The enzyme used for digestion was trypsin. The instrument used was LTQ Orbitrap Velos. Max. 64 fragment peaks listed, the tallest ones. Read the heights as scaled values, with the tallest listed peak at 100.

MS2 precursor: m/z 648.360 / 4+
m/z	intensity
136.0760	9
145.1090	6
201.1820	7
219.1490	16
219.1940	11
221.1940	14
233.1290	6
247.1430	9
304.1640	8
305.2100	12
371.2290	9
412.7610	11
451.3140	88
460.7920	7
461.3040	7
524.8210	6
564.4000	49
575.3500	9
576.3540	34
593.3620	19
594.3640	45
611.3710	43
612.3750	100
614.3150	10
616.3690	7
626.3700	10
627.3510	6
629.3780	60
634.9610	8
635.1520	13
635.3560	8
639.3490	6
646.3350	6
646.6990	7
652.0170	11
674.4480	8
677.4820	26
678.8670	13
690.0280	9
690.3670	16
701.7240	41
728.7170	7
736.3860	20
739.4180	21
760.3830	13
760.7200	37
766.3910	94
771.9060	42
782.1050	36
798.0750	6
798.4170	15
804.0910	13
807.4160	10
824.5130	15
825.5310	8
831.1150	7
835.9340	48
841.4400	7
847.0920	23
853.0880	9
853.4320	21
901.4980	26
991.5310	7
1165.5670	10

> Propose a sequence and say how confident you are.
1) VFGALK[iTRAQ8plex]GAADGGLDIPHSEK[iTRAQ8plex], very high

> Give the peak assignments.
451.3140 y1; 835.9340 y14^2; 771.9060 y12^2; 701.7240 y15^3; 782.1050 y18^3; 901.4980 y5; 739.4180 y16^3; 736.3860 y11^2; 219.1490 a2; 798.4170 y13-H2O^2; 678.8670 y10^2; 305.2100 cleaved tag; 807.4160 y13^2; 247.1430 b2; 674.4480 internal GALK[iTRAQ8plex]; 304.1640 b3; 831.1150 y19^3; 460.7920 b6^2; 524.8210 b8^2

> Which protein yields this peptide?
Large ribosomal subunit protein uL18 C-terminal eukaryotes domain-containing protein (PTTT1_LOCUS2792, A0A8J9RYD6), residues 167 to 186.

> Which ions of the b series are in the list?
b2, b3, b6 and b8.